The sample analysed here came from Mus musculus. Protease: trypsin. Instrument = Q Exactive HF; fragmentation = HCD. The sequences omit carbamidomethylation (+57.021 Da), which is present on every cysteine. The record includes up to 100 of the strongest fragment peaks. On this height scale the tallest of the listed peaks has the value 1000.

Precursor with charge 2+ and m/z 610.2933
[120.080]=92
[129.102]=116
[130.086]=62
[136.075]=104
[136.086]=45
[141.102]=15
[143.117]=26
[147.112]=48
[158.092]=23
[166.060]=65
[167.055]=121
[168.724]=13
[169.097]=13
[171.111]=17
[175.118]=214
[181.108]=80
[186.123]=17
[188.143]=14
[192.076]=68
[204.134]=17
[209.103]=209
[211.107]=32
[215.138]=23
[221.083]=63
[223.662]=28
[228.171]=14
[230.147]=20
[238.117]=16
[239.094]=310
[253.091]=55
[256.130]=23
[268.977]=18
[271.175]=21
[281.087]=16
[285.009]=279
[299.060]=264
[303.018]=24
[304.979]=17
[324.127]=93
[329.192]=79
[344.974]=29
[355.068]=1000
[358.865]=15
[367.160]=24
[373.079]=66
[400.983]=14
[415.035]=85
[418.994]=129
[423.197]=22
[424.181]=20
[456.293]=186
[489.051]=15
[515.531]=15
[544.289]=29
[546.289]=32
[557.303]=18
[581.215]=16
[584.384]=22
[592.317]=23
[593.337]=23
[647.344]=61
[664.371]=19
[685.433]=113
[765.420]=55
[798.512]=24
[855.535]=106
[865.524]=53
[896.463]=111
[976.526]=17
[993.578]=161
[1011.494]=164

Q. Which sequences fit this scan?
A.
1. AHDMTAAAYLR [high, 99%]

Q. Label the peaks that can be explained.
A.
immonium Y	136.075
y1-NH3+	158.092
y1+	175.118
a2+	181.108
b2+	209.103
y2-NH3+	271.175
b3+	324.127
y5+	593.337
y6-NH3+	647.344
y6+	664.371
y7+	765.420
y8+	896.463
y9+	1011.494

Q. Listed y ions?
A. y1, y5, y6, y7, y8 and y9.